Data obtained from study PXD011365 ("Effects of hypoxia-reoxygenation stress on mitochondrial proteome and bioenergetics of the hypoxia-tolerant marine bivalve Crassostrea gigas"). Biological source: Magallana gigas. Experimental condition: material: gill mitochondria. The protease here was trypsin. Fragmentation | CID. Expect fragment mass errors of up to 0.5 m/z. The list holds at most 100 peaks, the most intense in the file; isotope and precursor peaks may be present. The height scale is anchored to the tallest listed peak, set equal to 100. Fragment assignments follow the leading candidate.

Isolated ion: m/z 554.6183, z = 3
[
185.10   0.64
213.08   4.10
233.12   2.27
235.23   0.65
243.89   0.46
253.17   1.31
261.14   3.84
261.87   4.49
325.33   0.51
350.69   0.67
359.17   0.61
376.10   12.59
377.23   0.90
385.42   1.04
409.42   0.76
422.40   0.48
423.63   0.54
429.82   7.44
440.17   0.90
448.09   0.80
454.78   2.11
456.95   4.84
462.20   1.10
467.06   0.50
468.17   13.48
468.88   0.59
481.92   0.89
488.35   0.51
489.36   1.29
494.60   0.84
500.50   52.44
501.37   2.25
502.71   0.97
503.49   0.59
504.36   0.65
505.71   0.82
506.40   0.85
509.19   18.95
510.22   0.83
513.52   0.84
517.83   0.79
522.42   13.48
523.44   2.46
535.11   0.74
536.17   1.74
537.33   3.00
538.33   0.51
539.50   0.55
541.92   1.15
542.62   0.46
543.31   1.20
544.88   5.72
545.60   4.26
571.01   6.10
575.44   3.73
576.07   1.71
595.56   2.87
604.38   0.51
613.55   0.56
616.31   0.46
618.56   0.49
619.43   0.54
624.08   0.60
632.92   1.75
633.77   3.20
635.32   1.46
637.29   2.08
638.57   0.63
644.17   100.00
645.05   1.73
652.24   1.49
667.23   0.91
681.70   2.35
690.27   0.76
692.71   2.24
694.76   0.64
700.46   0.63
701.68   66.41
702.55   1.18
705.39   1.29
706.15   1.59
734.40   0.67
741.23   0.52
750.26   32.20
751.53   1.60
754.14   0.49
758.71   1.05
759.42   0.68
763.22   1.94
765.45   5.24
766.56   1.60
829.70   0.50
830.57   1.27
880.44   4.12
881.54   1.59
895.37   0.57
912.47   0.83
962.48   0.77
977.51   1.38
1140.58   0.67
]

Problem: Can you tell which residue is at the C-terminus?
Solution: H = histidine.

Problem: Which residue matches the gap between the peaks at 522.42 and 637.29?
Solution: Between the peaks lies a gap of 114.87, matching aspartate (D), for which the residue mass is 115.03.

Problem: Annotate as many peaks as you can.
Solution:
522.42 → y4
261.87 → y4 2+
637.29 → y5
595.56 → y10 2+
644.17 → y11 2+
429.82 → y11 3+
701.68 → y12 2+
468.17 → y12 3+
500.50 → y13 3+
261.14 → b2
376.10 → b3
456.95 → b8 2+
571.01 → b10 2+
233.12 → a2
750.26 → y6 or y13 2+
377.23 → b3 isotope
523.44 → y4 isotope

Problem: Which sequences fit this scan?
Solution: YPDPARPDIDLRPH
ID confidence: very high, 99%

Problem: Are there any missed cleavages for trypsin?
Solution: The peptide contains none.